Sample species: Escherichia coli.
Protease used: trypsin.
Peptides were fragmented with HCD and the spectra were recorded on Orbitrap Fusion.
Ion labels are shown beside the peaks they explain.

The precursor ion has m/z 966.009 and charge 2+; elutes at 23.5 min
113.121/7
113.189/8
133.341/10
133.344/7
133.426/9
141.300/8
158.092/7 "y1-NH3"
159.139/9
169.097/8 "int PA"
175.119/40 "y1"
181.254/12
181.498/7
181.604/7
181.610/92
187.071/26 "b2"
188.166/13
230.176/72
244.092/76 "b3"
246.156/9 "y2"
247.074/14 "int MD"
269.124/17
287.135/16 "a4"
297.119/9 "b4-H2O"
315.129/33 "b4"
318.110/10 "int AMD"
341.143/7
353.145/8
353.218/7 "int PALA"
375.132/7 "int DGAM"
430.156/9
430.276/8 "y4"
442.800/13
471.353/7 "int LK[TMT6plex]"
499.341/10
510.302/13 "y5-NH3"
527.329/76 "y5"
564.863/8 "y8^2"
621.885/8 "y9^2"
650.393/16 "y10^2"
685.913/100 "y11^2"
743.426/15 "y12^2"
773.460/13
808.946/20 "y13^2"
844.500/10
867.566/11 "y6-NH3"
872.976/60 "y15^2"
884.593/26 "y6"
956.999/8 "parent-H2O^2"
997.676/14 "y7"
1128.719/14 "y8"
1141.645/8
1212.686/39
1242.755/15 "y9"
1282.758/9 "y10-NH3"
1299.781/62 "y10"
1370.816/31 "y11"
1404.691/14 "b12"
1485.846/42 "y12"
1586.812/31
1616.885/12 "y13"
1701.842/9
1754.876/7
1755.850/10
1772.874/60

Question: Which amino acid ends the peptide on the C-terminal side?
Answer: Arginine, i.e. R.

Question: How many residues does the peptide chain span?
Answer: Residues: 17.

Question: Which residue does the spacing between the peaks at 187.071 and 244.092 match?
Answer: Observed 57.021, residue mass 57.021, matched to glycine (G).

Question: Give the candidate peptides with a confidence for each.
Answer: ADGAMDAGNMLK[TMT6plex]PALAR
P(correct): 99%

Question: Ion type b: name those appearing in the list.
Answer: b2, b3, b4 and b12.

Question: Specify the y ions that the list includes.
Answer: y1, y2, y4, y5, y6, y7, y8, y9, y10, y11, y12, y13 and y15.

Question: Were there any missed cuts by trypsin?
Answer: No.